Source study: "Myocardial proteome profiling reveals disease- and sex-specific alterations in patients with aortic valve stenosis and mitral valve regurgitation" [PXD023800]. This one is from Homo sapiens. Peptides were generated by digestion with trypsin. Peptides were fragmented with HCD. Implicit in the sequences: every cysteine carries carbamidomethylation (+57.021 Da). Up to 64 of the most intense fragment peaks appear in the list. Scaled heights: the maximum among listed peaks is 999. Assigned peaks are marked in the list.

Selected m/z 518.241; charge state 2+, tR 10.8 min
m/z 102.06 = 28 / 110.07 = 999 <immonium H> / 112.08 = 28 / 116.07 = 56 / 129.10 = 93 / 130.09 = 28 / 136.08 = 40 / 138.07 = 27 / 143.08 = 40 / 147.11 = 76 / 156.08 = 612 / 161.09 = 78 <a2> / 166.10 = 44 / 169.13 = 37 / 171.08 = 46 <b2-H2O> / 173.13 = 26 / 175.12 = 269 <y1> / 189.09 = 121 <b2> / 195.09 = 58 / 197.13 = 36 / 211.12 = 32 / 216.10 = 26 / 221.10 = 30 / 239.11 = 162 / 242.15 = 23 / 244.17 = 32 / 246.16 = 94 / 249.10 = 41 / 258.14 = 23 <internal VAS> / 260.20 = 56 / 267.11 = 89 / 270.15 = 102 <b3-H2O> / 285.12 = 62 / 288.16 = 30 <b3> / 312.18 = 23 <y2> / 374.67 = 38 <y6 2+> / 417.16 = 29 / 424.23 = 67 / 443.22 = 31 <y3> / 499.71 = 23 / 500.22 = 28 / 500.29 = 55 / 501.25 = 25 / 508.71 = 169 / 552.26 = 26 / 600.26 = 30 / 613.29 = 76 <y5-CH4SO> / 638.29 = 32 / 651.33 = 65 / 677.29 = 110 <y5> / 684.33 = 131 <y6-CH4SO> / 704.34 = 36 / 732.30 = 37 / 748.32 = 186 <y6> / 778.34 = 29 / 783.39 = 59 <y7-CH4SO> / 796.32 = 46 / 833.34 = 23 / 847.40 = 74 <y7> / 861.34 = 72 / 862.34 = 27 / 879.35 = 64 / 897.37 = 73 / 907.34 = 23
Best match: STVASM[+15.9949]MHR (probable, 95%)
Share of listed intensity explained: 46%
Backbone bonds with an ion: 6 of 8
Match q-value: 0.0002